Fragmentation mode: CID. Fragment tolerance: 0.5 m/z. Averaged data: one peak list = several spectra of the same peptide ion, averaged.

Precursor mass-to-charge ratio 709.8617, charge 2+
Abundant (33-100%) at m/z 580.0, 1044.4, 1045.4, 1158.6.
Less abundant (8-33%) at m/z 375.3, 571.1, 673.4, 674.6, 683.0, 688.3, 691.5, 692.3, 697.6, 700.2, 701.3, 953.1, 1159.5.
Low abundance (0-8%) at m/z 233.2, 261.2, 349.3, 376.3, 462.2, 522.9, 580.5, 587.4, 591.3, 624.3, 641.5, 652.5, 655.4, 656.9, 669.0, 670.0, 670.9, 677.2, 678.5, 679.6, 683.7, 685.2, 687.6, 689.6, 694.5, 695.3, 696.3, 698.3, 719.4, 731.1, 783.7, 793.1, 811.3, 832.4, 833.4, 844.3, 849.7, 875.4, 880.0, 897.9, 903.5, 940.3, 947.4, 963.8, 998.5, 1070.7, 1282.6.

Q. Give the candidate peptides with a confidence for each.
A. FLNPDLQELSDK - almost certain, 99%

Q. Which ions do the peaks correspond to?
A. 233.2 a2; 261.2 b2; 349.3 y3; 375.3 b3; 376.3 b3 M+1; 462.2 y4; 522.9 y9^2; 571.1 y10-18^2; 580.0 y10^2; 587.4 b5; 591.3 y5; 700.2 b6; 719.4 y6; 811.3 b7-17; 832.4 y7; 833.4 y7 M+1; 947.4 y8; 1044.4 y9; 1045.4 y9 M+1; 1070.7 b9; 1158.6 y10; 1159.5 y10 M+1

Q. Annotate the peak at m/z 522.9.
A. m/z 522.9 = y9^2; the last 9 residues (PDLQELSDK), charge 2+.